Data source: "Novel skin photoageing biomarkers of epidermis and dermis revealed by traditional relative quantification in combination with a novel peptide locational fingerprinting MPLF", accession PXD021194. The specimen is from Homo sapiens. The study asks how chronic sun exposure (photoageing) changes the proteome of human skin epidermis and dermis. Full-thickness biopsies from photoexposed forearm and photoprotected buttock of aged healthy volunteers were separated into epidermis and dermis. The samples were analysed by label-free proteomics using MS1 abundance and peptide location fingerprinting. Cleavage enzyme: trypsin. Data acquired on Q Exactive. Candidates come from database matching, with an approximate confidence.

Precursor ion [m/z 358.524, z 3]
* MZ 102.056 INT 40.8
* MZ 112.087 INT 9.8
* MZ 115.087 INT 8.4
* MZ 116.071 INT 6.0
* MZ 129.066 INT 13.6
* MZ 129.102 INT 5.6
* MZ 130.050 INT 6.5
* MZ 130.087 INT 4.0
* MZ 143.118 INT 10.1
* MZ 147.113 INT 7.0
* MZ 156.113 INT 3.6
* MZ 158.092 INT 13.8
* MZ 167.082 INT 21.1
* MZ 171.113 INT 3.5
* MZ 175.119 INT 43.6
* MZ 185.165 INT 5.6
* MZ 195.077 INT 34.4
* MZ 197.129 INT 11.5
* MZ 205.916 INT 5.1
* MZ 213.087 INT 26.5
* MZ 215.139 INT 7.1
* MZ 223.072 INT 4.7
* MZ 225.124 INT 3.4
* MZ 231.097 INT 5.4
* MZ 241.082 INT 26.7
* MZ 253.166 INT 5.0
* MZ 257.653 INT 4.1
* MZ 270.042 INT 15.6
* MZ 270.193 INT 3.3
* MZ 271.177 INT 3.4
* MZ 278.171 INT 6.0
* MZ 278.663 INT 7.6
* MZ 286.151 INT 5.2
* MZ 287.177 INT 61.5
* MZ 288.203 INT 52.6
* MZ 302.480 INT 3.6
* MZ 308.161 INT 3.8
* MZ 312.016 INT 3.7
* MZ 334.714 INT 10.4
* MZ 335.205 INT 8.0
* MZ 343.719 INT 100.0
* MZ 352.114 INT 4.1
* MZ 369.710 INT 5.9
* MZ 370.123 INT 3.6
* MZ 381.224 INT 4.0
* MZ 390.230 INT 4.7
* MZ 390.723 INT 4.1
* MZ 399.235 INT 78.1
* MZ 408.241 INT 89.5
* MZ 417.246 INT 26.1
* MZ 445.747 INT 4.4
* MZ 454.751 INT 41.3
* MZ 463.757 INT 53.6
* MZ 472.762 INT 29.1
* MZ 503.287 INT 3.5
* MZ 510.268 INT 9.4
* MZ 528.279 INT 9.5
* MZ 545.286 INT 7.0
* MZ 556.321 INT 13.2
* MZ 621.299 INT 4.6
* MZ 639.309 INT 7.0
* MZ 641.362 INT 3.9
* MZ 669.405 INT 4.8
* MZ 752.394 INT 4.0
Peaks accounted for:
  175.12 y1 +R
  288.20 y2 +L
  417.25 y3 +E
  287.18 y4^2+ +R
  343.72 y5^2+ +L
  408.24 y6^2+ +E
  472.76 y7^2+ +E
  158.09 y1-17
  270.19 y2-18
  271.18 y2-17
  399.24 y3-18
  556.32 y4-17
  278.17 y4-18^2+
  278.66 y4-17^2+
  669.41 y5-17
  334.71 y5-18^2+
  335.21 y5-17^2+
  463.76 y7-18^2+
  241.08 b2-18
  370.12 b3-18
  639.31 b5-18
  102.06 a1
  231.10 a2
  286.15 internal RE
  528.28 internal EELR
  112.09 R-17 immonium
Best hit: EEELRELR
ID confidence: 0.99
Lower-ranked matches: none
Formula: C44H76N14O17; Monoisotopic mass: 1072.5513 Da; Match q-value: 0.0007; Stretches of unproven order: none